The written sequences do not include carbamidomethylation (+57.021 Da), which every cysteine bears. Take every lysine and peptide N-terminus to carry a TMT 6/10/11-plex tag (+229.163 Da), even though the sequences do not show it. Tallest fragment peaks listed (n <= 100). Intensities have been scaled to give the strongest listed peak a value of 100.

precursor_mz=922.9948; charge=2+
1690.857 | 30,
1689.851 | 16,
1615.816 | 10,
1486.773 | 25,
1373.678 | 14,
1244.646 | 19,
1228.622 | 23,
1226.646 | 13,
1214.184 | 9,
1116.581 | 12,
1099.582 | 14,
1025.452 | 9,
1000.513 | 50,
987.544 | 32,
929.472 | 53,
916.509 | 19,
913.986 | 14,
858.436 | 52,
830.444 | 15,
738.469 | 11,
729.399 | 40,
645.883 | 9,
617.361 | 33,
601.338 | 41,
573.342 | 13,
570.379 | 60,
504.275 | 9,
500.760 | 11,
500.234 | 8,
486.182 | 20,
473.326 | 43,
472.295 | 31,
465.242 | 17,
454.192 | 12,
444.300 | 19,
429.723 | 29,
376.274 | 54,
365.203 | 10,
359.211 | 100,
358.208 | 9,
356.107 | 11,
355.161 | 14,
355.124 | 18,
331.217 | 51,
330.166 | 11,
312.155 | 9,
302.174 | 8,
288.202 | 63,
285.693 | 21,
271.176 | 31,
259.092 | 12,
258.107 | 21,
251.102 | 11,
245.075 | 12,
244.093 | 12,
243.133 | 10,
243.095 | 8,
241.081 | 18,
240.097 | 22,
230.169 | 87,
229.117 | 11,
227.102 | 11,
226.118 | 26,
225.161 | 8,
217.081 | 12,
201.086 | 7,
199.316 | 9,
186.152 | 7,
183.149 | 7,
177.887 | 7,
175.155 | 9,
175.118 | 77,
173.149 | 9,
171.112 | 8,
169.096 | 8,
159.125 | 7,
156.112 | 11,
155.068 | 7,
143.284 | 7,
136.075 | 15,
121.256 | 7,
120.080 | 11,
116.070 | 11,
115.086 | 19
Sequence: EIEQEAAVELSQ[+0.9840]LR, probability 98%
Mods: deamidation on Q12
Molecular formula: C76[13C]4H134N19[15N]O29
Precursor mass error: +1.1 ppm
Explained intensity: 60%
Backbone bonds with an ion: 12 of 13
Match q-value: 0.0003
Protein match: Cytochrome b-c1 complex subunit Rieske, mitochondrial (UQCRFS1, P47985)
Protein positions: 183-196
Species: Homo sapiens
Neutral mass: 1843.975 Da
Stretches of unproven order: S11-Q12
Fragment matches: 359.211: b1; 230.169: tag ion; 175.118: y1; 288.202: y2; 929.472: b6; 858.436: b5; 331.217: a1; 1000.513: b7; 601.338: b3; 729.399: b4; 617.361: y5; 987.544: y9; 472.295: b2; 271.176: y2-NH3; 1486.773: y13; 1228.622: b9; 240.097: int. EQ-H2O; 258.107: int. EQ; 444.300: a2; 916.509: y8; 1244.646: y11; 830.444: a5; 913.986: precursor-H2O++; 1099.582: b8; 1373.678: y12; 573.342: a3; 1226.646: y11-H2O; 1116.581: y10; 217.081: int. SQ[+0.9840]; 229.117: int. VE; 330.166: int. ELS; 243.133: int. IE; 312.155: int. ELS-H2O; 504.275: y4; 500.234: int. IEQE; 171.112: int. AV; 201.086: int. EA

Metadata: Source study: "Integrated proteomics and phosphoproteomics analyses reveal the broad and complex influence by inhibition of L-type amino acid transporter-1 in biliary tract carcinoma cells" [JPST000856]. Species: Homo sapiens. Conditions of this sample: strain: HuCCT1; material: biliary tract cancer cells; extract: whole proteome. Enzymatic digestion was performed using trypsin. MS/MS acquired on Q Exactive.